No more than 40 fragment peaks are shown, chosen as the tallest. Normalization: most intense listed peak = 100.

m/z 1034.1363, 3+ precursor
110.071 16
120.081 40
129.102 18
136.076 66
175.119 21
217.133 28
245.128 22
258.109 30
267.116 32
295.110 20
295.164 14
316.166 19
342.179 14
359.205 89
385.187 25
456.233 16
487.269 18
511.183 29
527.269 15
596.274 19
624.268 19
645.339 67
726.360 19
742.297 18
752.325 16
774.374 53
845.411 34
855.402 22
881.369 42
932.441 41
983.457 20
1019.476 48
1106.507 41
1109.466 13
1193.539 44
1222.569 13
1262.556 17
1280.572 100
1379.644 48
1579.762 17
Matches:
1) FDPFGPIGTSPSGPNPDHLPPPGYDDMYL, 60%
Neutral mass: 3099.387 Da
Peak assignments:
110.071 16 immonium H
120.081 40 immonium F
129.102 18 ?
136.076 66 immonium Y
175.119 21 ?
217.133 28 ?
245.128 22 ?
258.109 30 ?
267.116 32 ?
295.110 20 ?
295.164 14 y2
316.166 19 ?
342.179 14 ?
359.205 89 ?
385.187 25 ?
456.233 16 ?
487.269 18 ?
511.183 29 ?
527.269 15 ?
596.274 19 ?
624.268 19 ?
645.339 67 ?
726.360 19 ?
742.297 18 ?
752.325 16 ?
774.374 53 b7
845.411 34 ?
855.402 22 ?
881.369 42 ?
932.441 41 b9
983.457 20 ?
1019.476 48 b10
1106.507 41 ?
1109.466 13 ?
1193.539 44 ?
1222.569 13 ?
1262.556 17 y11-H2O
1280.572 100 y11
1379.644 48 ?
1579.762 17 ?

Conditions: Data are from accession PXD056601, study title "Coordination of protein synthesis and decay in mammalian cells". Source species: Mus musculus. For digestion, trypsin was used. Fragment spectra were generated by HCD and measured on Orbitrap Exploris 480.